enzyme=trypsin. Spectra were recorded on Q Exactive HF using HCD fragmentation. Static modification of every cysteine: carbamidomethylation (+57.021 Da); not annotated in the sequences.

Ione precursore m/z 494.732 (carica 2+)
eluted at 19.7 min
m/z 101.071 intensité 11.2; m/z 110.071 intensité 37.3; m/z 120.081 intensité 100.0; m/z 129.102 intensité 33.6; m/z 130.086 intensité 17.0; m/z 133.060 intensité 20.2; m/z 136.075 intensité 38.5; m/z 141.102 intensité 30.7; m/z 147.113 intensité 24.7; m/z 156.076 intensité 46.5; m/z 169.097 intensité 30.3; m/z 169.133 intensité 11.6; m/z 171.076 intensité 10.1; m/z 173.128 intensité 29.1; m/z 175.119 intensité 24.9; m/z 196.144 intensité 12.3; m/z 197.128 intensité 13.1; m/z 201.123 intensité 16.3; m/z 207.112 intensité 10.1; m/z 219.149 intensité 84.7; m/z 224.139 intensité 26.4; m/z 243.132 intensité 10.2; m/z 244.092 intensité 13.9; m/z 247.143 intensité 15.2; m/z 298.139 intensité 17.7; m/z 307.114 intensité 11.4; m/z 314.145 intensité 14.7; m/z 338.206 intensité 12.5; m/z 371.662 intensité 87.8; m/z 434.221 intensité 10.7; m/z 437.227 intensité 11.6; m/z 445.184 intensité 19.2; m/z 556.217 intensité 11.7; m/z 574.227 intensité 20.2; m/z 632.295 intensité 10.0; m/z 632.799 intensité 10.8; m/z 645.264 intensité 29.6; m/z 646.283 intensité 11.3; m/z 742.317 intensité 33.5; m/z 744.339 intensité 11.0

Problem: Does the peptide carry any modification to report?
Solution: No, none to report.

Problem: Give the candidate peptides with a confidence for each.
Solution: FVPAEMGTH, 99%

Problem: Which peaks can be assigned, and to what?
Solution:
110.071: imm. H
120.081: imm. F
141.102: internal-PA-CO
156.076: y1
169.097: internal-PA
169.133: internal-VP-CO
197.128: internal-VP
219.149: a2
247.143: b2
298.139: internal-PAE
314.145: y3
371.662: y7(2+)
445.184: y4
556.217: y5-H2O
574.227: y5
645.264: y6
742.317: y7

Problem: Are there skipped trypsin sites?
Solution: There are none.